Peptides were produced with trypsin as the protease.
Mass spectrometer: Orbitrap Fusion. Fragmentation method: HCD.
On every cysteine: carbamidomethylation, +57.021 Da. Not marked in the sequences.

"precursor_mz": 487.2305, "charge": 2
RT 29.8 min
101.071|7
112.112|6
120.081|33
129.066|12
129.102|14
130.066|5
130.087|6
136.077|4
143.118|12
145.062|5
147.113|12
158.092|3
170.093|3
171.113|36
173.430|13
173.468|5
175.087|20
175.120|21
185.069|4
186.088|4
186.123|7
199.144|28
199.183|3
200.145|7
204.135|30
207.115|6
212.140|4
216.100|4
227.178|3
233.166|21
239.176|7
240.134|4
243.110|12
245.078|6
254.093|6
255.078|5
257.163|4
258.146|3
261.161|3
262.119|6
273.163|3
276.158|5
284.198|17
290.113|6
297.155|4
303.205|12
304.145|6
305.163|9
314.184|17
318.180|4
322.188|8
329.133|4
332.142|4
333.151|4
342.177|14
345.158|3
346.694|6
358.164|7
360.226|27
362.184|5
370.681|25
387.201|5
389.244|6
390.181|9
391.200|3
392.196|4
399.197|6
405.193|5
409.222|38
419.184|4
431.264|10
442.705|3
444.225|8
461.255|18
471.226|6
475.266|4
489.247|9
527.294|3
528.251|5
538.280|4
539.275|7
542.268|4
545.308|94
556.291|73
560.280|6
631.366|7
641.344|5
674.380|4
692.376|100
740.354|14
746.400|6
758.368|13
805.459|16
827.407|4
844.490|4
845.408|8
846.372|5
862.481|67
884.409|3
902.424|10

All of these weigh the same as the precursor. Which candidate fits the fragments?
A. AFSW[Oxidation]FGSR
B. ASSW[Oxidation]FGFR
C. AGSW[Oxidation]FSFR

C (AGSW[Oxidation]FSFR). Tally of matched b and y ions: 2 for A, 3 for B and 9 for C.

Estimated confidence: probable, 90%
Explained peaks:
- 556.29: y4
- 409.22: y3
- 120.08: F immonium
- 370.68: y5-H2O²⁺
- 175.12: y1
- 740.35: y5-H2O
- 758.37: y5
- 129.07: b2
- 902.42: y7
- 305.16: y2-NH3
- 322.19: y2
- 845.41: y6
- 539.28: y4-NH3
- 101.07: a2
- 392.20: y3-NH3
- 216.10: b3
- 538.28: y4-H2O
- 884.41: y7-H2O
- 158.09: y1-NH3
- 442.71: y7-H2O²⁺